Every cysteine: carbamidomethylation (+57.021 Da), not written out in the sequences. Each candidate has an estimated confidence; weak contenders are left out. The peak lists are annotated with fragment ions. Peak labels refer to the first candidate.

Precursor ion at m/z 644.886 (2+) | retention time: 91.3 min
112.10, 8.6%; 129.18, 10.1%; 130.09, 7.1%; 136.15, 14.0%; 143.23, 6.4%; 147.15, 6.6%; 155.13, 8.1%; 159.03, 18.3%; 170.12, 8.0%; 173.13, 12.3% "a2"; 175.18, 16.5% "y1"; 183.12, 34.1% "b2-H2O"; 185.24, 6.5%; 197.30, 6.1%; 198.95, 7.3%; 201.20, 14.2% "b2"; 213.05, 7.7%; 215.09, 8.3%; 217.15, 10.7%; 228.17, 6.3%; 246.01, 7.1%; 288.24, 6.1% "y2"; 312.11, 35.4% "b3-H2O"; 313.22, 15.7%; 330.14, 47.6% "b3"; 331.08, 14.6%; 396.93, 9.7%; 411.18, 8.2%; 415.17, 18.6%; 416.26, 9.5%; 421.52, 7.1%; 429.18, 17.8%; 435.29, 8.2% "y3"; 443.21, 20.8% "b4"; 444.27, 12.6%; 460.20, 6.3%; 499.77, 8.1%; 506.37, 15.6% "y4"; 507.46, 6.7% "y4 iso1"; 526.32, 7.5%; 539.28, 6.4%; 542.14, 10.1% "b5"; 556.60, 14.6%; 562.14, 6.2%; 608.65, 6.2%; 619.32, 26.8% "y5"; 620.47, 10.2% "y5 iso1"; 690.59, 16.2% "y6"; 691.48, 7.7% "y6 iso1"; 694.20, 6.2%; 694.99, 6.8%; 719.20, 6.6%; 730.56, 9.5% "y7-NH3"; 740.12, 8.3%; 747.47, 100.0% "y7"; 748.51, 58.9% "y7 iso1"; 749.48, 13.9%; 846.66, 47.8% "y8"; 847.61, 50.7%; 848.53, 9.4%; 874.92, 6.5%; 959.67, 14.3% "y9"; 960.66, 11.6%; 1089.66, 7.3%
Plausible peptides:
1) LSEIVGALAFLR: 0.99
Formula: C60H101N15O16
Theoretical neutral mass: 1287.7551 Da
Bonds covered: 10 of 11
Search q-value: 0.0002
Observed mass: 1287.757 Da
Stretches of unproven order: L1-S2

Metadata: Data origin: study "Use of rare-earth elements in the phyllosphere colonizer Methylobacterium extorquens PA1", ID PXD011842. The sample is from Methylorubrum extorquens PA1. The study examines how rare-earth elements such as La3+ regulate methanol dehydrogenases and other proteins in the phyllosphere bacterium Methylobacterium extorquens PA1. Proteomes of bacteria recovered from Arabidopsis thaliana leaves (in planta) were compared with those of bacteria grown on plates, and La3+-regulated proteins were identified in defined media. Sample details: strain: PA1; material: bacterial cells. Digestion of the proteins employed trypsin. Recorded with HCD fragmentation (instrument: Orbitrap Fusion). Fragments were measured at unit resolution, so match them within 0.5 m/z.